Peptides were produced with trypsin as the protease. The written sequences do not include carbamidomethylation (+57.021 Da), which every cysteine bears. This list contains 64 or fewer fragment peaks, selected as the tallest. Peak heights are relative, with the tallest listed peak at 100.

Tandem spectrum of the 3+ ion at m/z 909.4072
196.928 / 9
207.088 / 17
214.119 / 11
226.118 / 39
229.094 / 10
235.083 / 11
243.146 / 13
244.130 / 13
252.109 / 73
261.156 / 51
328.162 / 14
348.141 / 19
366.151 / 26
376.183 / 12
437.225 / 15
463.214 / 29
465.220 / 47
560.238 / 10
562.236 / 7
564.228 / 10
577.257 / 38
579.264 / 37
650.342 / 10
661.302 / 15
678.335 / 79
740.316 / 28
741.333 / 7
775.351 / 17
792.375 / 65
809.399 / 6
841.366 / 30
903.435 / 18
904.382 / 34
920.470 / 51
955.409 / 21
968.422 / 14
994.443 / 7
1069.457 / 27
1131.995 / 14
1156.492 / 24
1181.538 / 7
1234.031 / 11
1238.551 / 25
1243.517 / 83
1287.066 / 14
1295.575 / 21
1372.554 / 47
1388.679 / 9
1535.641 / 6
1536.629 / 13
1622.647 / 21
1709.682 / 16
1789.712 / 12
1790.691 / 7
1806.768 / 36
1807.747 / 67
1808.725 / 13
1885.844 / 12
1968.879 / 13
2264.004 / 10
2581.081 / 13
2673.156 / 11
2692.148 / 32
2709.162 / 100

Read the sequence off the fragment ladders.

The precursor, m/z 909.4072 with charge state 3+, has neutral mass 2725.200 Da.

y series from the C-terminal end, starting value H2O + H+ (19.018):
y2 261.156: +242.138 = possibly E + L/I, or K + N (order not shown)
y3 376.183: +115.027 = D
y4 463.214: +87.031 = S
y5 577.257: +114.043 = N
y6 740.316: +163.059 = Y
y7 841.366: +101.050 = T
y8 955.409: +114.043 = N
y9 1069.457: +114.048 = N
y10 1156.492: +87.035 = S
y11 1243.517: +87.025 = S
y12 1372.554: +129.037 = E
y14 1622.647: +250.093 = possibly S + Y (order not shown)
y15 1709.682: +87.035 = S
The last y ion falls 1016.53 short of MH+, which corresponds to an unassigned stretch

The b series goes from the N-terminus, and its starting value is a proton (1.007):
b2 252.109: +251.102 = possibly H + N (order not shown)
b3 366.151: +114.042 = N
b4 465.220: +99.069 = V
b5 579.264: +114.044 = N
b6 678.335: +99.071 = V
b7 792.375: +114.040 = N
b8 920.470: +128.095 = K
b? 1885.844: +965.374 = an unassigned stretch
b? 2264.004: +378.160 = an unassigned stretch

The complement of y 1709.682 lies 97.06 from b 920.470: P

Together the steps give [251.102 Da]NVNVNKPS[250.093 Da]ESSNNTYNSD[242.138 Da], with each open stretch written as its mass.

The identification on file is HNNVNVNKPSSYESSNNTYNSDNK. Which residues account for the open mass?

- HN: calculated 251.102, observed 251.102
- SY: calculated 250.095, observed 250.093
- NK: calculated 242.138, observed 242.138
Peptide mass: 2725.196 Da (calculated).

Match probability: 99%
Fragment assignments:
261.156	y2
376.183	y3
463.214	y4
577.257	y5
740.316	y6
841.366	y7
955.409	y8
1069.457	y9
1156.492	y10
1243.517	y11
1372.554	y12
1535.641	y13
1622.647	y14
1709.682	y15
1806.768	y16
252.109	b2
366.151	b3
465.220	b4
579.264	b5
678.335	b6
792.375	b7
920.470	b8
1885.844	b17
2264.004	b20
243.146	y2-H2O
244.130	y2-NH3
560.238	y5-NH3
1789.712	y16-NH3
235.083	b2-NH3
348.141	b3-H2O
562.236	b5-NH3
661.302	b6-NH3
775.351	b7-NH3
903.435	b8-NH3
1968.879	b18-H2O
437.225	a4
214.119	int NV
229.094	int NN
328.162	int NNV
564.228	int PSSYE